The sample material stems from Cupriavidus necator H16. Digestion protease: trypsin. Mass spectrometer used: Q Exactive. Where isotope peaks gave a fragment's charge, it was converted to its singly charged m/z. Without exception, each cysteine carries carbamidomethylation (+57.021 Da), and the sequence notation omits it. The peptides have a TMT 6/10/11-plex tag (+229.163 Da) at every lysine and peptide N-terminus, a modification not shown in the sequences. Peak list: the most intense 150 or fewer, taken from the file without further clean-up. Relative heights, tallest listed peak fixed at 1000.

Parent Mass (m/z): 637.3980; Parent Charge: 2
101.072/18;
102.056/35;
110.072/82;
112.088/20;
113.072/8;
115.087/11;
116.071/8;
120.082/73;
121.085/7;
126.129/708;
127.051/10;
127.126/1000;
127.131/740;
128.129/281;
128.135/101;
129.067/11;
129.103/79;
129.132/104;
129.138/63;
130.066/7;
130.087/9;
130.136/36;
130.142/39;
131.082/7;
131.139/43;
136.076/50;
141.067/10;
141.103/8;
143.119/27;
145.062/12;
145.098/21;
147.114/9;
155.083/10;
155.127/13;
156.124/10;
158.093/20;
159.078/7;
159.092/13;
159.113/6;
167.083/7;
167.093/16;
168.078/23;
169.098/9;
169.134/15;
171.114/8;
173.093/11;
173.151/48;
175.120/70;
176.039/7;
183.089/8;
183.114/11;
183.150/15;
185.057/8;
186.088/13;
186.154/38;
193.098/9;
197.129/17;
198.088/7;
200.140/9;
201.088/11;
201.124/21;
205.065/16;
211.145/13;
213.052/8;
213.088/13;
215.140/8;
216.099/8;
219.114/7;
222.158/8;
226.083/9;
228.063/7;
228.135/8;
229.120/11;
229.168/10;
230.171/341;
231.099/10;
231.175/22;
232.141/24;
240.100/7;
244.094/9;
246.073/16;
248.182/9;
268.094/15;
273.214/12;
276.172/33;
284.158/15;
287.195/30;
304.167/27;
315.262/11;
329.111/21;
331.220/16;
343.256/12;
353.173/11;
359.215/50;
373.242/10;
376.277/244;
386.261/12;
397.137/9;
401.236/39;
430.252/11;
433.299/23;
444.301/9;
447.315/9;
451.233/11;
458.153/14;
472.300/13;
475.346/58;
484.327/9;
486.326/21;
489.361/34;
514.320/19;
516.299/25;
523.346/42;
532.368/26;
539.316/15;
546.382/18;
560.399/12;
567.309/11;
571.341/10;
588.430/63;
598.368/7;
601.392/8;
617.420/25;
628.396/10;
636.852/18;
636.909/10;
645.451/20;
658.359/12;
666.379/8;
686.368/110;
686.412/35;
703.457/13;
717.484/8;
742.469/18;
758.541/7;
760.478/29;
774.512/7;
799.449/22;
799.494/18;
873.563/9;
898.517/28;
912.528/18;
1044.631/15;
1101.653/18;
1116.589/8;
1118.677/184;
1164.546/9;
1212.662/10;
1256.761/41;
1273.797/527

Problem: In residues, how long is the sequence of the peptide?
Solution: 8 residues.

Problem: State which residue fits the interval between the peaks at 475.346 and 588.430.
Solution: The difference is 113.084, which corresponds to leucine or isoleucine (L/I), residue mass 113.084.

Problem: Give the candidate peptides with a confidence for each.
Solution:
  GNLGDIVK (prob. 0.99)

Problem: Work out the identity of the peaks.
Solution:
126.129 → reporter ion
127.126 → reporter ion
127.131 → reporter ion
128.129 → reporter ion
128.135 → reporter ion
129.132 → reporter ion
129.138 → reporter ion
130.136 → reporter ion
130.142 → reporter ion
131.139 → reporter ion
230.171 → whole tag
231.175 → whole tag M+1
287.195 → b1+
373.242 → a2+
376.277 → y1+
401.236 → b2+
475.346 → y2+
486.326 → a3+
514.320 → b3+
571.341 → b4+
588.430 → y3+
628.396 → p-H2O++
686.368 → b5+
703.457 → y4+
742.469 → y5-H2O+
760.478 → y5+
799.449 → b6+
873.563 → y6+
898.517 → b7+
1273.797 → p+

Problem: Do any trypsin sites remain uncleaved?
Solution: Zero missed sites.

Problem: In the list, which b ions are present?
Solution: b1, b2, b3, b4, b5, b6 and b7.

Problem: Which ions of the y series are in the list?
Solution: y1, y2, y3, y4, y5 and y6.

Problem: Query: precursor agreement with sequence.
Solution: Calculated m/z 637.3976 implies an error of +0.6 ppm.